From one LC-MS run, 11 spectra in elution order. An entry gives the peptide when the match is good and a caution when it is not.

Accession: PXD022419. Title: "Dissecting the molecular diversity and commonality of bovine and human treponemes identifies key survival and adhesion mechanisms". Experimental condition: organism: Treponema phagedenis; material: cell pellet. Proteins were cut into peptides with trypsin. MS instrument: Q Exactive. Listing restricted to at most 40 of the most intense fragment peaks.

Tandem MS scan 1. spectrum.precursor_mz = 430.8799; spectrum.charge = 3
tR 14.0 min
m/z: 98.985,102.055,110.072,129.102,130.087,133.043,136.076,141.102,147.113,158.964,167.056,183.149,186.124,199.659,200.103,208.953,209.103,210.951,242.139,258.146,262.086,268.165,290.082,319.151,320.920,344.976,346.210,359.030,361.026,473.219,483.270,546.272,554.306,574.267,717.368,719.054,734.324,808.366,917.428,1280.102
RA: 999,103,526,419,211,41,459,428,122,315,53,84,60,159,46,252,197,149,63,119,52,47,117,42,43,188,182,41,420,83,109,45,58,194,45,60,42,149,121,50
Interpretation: K[+57.0215]VC[+57.0215]EYAHAQK (prob. 65%); else [+57.0215]-KVC[+57.0215]EYAHAQK (prob. 10%); else something else (prob. 25%)
Observed mass: 1289.618 Da
Interpreted peaks, assuming the first: 102.06 Imm-E, 110.07 Imm-H, 129.10 y1-H2O, 130.09 y1-NH3, 133.04 Imm-C(cam), 136.08 Imm-Y, 147.11 y1, 242.14 y4^2+, 258.15 y2-NH3, 268.17 b2-NH3, 346.21 y3, 473.22 b7^2+, 483.27 y4, 546.27 a4, 554.31 y5, 574.27 b4, 717.37 y6, 808.37 b6

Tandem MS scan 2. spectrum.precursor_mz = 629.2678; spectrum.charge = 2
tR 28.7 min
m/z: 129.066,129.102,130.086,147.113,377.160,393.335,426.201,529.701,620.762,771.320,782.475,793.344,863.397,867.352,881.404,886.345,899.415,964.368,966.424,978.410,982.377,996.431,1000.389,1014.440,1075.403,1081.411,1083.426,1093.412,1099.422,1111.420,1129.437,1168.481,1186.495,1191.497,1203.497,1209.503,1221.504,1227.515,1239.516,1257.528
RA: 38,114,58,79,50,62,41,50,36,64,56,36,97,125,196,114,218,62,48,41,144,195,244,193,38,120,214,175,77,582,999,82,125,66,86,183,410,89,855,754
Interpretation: AGDDASGLAVSEK with a calcium ion in place of two protons (+37.947 Da) (unlocalised) (prob. 40%); else something else (prob. 60%)
Observed mass: 1256.521 Da
Interpreted peaks: 129.07 b2, 129.10 y1-H2O, 130.09 y1-NH3, 147.11 y1, 964.37 b11-H2O, 982.38 b11, 996.43 y10-H2O, 1014.44 y10, 1083.43 a12, 1093.41 b12-H2O, 1111.42 b12, 1168.48 y12-H2O, 1186.50 y12, 1257.53 p

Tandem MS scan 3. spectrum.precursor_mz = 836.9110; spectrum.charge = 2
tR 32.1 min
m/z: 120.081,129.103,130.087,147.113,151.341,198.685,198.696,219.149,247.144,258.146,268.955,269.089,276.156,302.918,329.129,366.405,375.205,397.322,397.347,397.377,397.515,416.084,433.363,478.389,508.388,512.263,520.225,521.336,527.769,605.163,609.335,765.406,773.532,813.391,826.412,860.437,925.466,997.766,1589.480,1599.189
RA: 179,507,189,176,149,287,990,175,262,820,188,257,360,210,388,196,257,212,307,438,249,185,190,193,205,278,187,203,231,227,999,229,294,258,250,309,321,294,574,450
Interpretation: VFQHYHIQVEDEK isolated at M+1 (prob. 99%)
Mods: none
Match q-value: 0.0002
Observed mass: 1671.807 Da (M+1 peak)
Order not fixed by the main ion series: V1-F2, Y5-H6, Q8-V9, E10-D11
Interpreted peaks: 120.08 Imm-F, 129.10 y1-H2O, 130.09 y1-NH3, 147.11 y1, 219.15 a2, 247.14 b2, 258.15 y2-H2O, 276.16 y2, 375.21 b3, 512.26 b4, 520.23 y4, 860.44 y7, 925.47 b7

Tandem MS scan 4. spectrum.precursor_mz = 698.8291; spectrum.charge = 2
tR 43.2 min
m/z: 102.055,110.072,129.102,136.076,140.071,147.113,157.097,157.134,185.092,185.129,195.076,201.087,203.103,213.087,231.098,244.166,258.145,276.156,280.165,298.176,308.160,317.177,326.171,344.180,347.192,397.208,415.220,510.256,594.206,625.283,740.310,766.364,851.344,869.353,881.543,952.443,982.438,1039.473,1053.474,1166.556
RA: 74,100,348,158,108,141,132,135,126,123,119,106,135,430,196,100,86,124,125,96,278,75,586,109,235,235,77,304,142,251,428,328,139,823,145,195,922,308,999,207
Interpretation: GVAESWSFYHGR isolated at M+1 (prob. 70%); else something else (prob. 30%)
Observed mass: 1395.644 Da (M+1 peak)
Interpreted peaks: 102.06 Imm-E, 110.07 Imm-H, 129.10 a2, 136.08 Imm-Y, 157.10 b2, 766.36 y6, 952.44 y7, 1039.47 y8

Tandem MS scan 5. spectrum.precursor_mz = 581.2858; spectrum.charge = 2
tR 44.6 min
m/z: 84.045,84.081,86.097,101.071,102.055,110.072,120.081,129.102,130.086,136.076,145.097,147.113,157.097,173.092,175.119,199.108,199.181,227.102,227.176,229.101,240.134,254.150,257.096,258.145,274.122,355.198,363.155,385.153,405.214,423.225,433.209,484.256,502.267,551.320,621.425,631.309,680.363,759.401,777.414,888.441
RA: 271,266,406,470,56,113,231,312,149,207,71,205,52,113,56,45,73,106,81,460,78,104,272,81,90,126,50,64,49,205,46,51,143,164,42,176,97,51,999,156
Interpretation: C[+57.0215]LQ[-17.0265]PEKFEK (prob. 75%); else something else (prob. 25%)
Observed mass: 1160.557 Da
Interpreted peaks: 84.05 Imm-E-H2O, 84.08 Imm-K-NH3, 86.10 Imm-L/I, 102.06 Imm-E, 120.08 Imm-F, 129.10 y1-H2O, 130.09 y1-NH3, 147.11 y1, 199.11 internal PE-CO, 227.10 internal PE, 258.15 y2-H2O, 274.12 b2, 355.20 internal PEK, 385.15 b3, 405.21 y3-H2O, 423.23 y3, 502.27 internal PEKF, 551.32 y4, 631.31 internal PEKFE, 680.36 y5, 759.40 y6-H2O, 777.41 y6, 888.44 y7

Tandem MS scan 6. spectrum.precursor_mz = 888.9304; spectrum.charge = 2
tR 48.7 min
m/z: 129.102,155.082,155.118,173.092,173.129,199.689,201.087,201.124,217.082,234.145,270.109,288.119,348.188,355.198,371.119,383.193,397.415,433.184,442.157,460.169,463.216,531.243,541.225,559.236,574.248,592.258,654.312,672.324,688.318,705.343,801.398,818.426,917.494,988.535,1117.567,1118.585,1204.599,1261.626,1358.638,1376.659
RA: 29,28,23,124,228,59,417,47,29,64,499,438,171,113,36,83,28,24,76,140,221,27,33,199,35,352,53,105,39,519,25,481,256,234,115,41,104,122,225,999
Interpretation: AESIN[+0.9840]GSEAVILEDNSK (prob. 90%)
Mods: deamidation on N5
Observed mass: 1775.846 Da
Order not fixed by the main ion series: A1-E2, S16-K17
Interpreted peaks: 129.10 y1-H2O, 173.09 a2, 173.13 internal SI-CO, 201.09 b2, 201.12 internal SI, 217.08 internal ES, 234.15 y2, 270.11 b3-H2O, 288.12 b3, 348.19 y3, 383.19 b4-H2O, 463.22 y4, 574.25 y5-H2O, 592.26 y5, 688.32 y6-NH3, 705.34 y6, 801.40 y7-NH3, 818.43 y7, 917.49 y8, 988.54 y9, 1117.57 y10, 1204.60 y11, 1261.63 y12, 1358.64 y13-H2O, 1376.66 y13

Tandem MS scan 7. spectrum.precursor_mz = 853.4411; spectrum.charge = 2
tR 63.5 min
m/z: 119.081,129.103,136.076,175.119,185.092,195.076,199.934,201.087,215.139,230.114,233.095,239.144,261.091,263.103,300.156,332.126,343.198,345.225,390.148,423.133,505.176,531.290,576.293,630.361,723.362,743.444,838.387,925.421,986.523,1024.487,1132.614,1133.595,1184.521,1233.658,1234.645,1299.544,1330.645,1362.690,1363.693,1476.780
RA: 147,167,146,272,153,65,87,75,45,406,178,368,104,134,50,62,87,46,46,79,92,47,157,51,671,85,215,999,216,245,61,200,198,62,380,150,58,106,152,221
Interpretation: TQLETFNEIVQLN[+0.9840]R (prob. 80%); else TQLETFNEIVQ[+0.9840]LNR (prob. 15%)
Observed mass: 1704.868 Da
Interpreted peaks, assuming the first: 175.12 y1, 230.11 b2, 343.20 b3, 531.29 y4, 630.36 y5, 743.44 y6, 986.52 y8, 1133.60 y9, 1234.65 y10, 1363.69 y11, 1476.78 y12

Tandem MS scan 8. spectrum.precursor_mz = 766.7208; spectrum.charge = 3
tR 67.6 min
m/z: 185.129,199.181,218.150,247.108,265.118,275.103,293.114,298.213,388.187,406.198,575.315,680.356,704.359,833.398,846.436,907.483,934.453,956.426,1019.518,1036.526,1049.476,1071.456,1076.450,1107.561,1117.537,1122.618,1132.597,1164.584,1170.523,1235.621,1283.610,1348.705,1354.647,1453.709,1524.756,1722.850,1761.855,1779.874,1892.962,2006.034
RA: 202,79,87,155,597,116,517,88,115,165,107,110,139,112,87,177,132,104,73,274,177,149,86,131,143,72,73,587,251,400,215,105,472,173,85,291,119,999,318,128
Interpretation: EYLIGPTAVALVDTEEANTAAK with a sodium ion in place of a proton (+21.982 Da) (unlocalised) (prob. 90%)
Observed mass: 2297.141 Da
Interpreted peaks: 185.13 internal AL, 218.15 y2, 265.12 a2, 275.10 b2-H2O, 293.11 b2, 388.19 b3-H2O, 406.20 b3, 575.32 y6, 704.36 y7, 833.40 y8, 934.45 y9, 1071.46 y10, 1170.52 y11, 1283.61 y12, 1354.65 y13, 1453.71 y14, 1524.76 y15, 1722.85 y17, 1761.86 y18-H2O, 1779.87 y18, 1892.96 y19, 2006.03 y20

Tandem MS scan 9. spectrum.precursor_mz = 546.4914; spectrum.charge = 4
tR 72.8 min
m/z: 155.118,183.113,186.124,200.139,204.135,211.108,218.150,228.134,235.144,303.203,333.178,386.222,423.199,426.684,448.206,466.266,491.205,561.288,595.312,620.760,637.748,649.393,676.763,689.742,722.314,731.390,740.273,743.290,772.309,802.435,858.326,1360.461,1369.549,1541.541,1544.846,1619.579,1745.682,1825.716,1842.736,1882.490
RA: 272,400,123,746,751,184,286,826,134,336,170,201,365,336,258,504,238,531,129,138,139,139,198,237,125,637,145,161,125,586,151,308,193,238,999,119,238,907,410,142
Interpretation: INIPNFDEFMQNSEYVGK, carrying a calcium ion in place of two protons (+37.947 Da) at an undetermined site (prob. 40%); else something else (prob. 60%)
Observed mass: 2181.936 Da
Interpreted peaks: 186.12 y2-H2O, 200.14 a2, 204.14 y2, 211.11 b2-NH3, 228.13 b2, 303.20 y3, 466.27 y4, 595.31 y5, 676.76 y11-NH3^2+, 1369.55 y11, 1745.68 y14, 1825.72 y15-NH3, 1842.74 y15

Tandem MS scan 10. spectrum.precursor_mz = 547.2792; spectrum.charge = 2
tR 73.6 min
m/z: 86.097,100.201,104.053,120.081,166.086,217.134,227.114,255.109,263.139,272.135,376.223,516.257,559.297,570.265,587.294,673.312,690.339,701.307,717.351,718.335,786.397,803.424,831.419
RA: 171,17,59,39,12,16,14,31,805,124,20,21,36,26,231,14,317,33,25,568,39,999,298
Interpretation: RDPFAMLPF (prob. 99%)
Mods: none
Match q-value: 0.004
Observed mass: 1092.544 Da
Order not fixed by the main ion series: R1-D2, P3-F4
Interpreted peaks: 86.10 Imm-L/I, 104.05 Imm-M, 120.08 Imm-F, 166.09 y1, 255.11 b2-NH3, 263.14 y2, 272.14 b2, 376.22 y3, 516.26 b4, 559.30 a5, 570.27 b5-NH3, 587.29 b5, 690.34 a6, 701.31 b6-NH3, 718.34 b6, 803.42 a7, 831.42 b7

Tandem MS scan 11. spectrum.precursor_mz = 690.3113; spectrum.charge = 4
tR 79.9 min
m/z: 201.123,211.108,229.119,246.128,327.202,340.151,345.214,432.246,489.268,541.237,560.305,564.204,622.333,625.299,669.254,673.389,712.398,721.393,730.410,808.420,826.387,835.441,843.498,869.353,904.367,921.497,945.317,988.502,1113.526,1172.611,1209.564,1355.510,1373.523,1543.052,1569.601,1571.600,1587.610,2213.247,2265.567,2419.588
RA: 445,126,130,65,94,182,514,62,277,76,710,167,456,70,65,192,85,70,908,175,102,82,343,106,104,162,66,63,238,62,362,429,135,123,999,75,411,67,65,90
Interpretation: EVEVWSFDDIDVDPAC[+57.0215]IGLAGSPTK, carrying a calcium ion in place of two protons (+37.947 Da) at an undetermined site (prob. 40%); else something else (prob. 60%)
Observed mass: 2757.216 Da
Interpreted peaks: 201.12 a2, 211.11 b2-H2O, 229.12 b2, 327.20 y3-H2O, 340.15 b3-H2O, 345.21 y3, 432.25 y4, 489.27 y5, 560.31 y6, 625.30 b5-H2O, 673.39 y7, 712.40 y8-H2O, 730.41 y8, 826.39 y16^2+, 843.50 y9, 1569.60 b13-H2O, 1587.61 b13